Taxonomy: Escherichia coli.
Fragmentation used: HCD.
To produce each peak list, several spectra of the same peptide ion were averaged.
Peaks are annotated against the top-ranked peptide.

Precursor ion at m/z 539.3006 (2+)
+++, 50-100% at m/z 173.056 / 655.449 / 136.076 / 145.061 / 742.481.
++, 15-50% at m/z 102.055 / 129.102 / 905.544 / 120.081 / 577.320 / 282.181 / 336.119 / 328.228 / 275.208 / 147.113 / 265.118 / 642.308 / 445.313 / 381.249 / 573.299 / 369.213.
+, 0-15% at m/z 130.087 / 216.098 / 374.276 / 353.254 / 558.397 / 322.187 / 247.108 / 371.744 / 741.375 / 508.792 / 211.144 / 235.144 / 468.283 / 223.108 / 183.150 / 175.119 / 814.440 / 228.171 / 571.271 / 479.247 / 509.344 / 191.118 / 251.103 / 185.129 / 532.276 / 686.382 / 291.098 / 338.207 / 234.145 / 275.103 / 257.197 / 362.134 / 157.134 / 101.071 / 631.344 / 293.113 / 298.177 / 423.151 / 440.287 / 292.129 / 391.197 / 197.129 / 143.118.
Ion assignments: y1 +K (147.113) | y2 +K (275.208) | y3 +V (374.276) | y4 +A (445.313) | y5 +L (558.397) | y6 +P (655.449) | y6(2+) (328.228) | y7 +S (742.481) | y7(2+) (371.744) | y8 +Y (905.544) | b1 +(+43.01)-E (173.056) | b2 +Y (336.119) | b3 +S (423.151) | y1-H2O (129.102) | y1-NH3 (130.087) | y2-H2O (257.197) | a1 (145.061) | internal-LA-CO (157.134) | internal-PL-CO (183.150) | internal-LA (185.129) | internal-PL (211.144) | internal-YS-CO (223.108) | internal-VK (228.171) | internal-YS (251.103) | internal-PLA (282.181) | internal-SPL (298.177) | internal-SPLA (369.213) | internal-PLAV (381.249) | internal-PLAVK (509.344) | imm. E (102.055) | imm. Y (136.076)
Sequence: (+43.01)-EYSPLAVKK (almost certain)
Monoisotopic mass: 1076.5866 Da; Bonds covered: 8 of 8; Taxon: Escherichia coli; Residues the ladder does not order: none